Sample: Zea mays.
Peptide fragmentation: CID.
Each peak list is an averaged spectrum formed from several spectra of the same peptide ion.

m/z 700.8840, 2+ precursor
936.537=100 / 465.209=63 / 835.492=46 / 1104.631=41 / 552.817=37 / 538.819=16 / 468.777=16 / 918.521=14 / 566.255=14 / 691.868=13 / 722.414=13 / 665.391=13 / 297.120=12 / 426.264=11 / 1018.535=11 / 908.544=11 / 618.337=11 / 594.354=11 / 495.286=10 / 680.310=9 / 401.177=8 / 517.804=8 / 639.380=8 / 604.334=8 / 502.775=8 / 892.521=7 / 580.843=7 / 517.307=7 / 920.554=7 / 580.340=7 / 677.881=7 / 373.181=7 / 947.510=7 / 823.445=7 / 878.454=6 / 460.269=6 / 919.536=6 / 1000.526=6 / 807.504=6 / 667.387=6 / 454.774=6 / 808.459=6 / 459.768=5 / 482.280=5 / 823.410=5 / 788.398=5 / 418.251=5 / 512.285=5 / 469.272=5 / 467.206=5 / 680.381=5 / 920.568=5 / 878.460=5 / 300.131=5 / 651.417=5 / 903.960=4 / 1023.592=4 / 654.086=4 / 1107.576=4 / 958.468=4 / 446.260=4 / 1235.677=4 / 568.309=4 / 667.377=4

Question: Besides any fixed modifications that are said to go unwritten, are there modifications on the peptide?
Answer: No, none.

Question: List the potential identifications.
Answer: {"PSLKPAAGITPAMF": "almost certain, 99%"}

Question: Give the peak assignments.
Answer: 297.120 is y2 | 300.131 is internal-PAM | 401.177 is internal-TPAM | 418.251 is b9++ | 426.264 is b4 | 459.768 is b10-H2O++ | 460.269 is b10-NH3++ | 465.209 is y4 | 468.777 is b10++ | 469.272 is b10++ isotope | 517.307 is b11++ | 517.804 is b11++ isotope | 552.817 is b12++ | 566.255 is y5 | 594.354 is b6 | 618.337 is b13++ | 665.391 is b7 | 691.868 is p-H2O++ | 722.414 is b8 | 807.504 is a9 | 835.492 is b9 | 908.544 is a10 | 918.521 is b10-H2O | 919.536 is b10-H2O isotope | 936.537 is b10 | 1104.631 is b12 | 1235.677 is b13

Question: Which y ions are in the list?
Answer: y2, y4 and y5.